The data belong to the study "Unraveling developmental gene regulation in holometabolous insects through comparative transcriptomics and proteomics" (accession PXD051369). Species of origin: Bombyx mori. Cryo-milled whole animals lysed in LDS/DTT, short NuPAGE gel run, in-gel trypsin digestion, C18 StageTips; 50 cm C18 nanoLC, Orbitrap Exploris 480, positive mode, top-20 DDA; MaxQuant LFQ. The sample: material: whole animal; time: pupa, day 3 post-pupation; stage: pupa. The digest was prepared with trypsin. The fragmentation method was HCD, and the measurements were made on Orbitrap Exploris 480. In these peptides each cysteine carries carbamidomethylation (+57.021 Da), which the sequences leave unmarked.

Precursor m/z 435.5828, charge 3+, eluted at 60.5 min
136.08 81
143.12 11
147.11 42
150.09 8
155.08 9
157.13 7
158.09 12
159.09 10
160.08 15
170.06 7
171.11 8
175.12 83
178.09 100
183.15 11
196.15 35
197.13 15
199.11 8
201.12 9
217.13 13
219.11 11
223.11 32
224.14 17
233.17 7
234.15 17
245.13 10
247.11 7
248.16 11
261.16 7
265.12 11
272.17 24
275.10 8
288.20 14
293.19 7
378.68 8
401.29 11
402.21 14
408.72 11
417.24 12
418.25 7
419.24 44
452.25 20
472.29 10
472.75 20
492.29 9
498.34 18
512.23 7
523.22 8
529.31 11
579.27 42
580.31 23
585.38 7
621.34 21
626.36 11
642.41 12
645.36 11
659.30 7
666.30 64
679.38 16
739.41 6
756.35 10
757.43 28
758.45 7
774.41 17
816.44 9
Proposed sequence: QLLD(-h2o)QVHQITK (70%)
Measured neutral mass: 1303.727 Da
Assigned peaks:
  147.11 y(1)
  248.16 y(2)
  626.36 y(5)
  452.25 b(4)
  580.31 b(5)
  679.38 b(6)
  816.44 b(7)
  408.72 b(7)^2+
  472.75 b(8)^2+
  224.14 b(2)-18